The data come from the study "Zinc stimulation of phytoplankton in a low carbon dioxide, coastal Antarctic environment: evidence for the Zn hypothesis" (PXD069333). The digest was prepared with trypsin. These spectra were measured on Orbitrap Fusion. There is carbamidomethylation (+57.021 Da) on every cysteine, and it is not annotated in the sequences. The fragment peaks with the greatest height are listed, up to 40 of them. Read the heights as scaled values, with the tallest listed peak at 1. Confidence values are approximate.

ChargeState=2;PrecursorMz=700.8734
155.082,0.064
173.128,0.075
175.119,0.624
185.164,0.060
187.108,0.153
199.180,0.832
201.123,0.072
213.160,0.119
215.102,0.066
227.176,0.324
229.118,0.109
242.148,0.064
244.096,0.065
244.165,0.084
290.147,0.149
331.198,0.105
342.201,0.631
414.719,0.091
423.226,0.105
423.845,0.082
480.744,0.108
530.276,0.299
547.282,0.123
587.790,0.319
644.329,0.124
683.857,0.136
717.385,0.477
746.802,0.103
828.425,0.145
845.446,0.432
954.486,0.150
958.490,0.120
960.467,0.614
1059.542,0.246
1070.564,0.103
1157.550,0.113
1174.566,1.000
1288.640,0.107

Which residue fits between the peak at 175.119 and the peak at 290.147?
Spacing 115.028 -> aspartate (D), residue mass 115.027.

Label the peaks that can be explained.
175.119 y1, 187.108 DV-CO internal, 199.180 a2, 201.123 ID-CO internal, 215.102 DV internal, 227.176 b2, 229.118 ID internal, 290.147 y2, 342.201 b3, 414.719 y7-NH3²⁺, 423.226 y7²⁺, 480.744 y8²⁺, 530.276 y9²⁺, 547.282 y4, 587.790 y10²⁺, 644.329 y11²⁺, 717.385 y6, 828.425 y7-NH3, 845.446 y7, 960.467 y8, 1059.542 y9, 1157.550 y10-NH3, 1174.566 y10

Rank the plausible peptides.
IIDVDQGLKEDR
Estimated probability: 99%